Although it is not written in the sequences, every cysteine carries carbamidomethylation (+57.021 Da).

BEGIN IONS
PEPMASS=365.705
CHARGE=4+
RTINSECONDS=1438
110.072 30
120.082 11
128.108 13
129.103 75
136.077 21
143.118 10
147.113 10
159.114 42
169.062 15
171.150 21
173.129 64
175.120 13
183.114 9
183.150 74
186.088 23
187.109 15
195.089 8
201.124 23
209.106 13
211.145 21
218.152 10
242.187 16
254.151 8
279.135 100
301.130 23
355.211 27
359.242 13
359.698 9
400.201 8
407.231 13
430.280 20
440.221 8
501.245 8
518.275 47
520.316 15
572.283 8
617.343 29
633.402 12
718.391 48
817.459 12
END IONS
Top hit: GQGTLSVVTVYHAK (confident)
Mods: none | Elemental formula: C65H106N18O20 | Calculated monoisotopic mass: 1458.7831 Da | Matched intensity: 42% | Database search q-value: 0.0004
Ion assignments: y1 147.113, y2 218.152, y3 355.211, y4 518.275, y5 617.343, y6 718.391, y6++ 359.698, y7 817.459, b2 186.088, y1-H2O 129.103, y2-NH3 201.124, y4-NH3 501.245, b2-NH3 169.062, int. VYH 400.201, imm(H) 110.072, imm(Y) 136.077

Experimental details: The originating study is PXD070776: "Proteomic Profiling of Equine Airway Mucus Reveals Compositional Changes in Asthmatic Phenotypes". Taxonomy: Equus caballus. The study asks how the protein composition of airway mucus changes in equine asthma. Mucus was isolated from bronchoalveolar lavage fluid of healthy horses and of horses with mild to moderate or severe asthma, mostly in technical triplicate, and quantified by label-free proteomics. Experimental condition: material: airway mucus from bronchoalveolar lavage fluid; extract: Alcian Blue precipitated mucus pellet, FASP tryptic digest. The peptides result from digestion with trypsin. The measurements used Q Exactive HF as the mass spectrometer and HCD for fragmentation.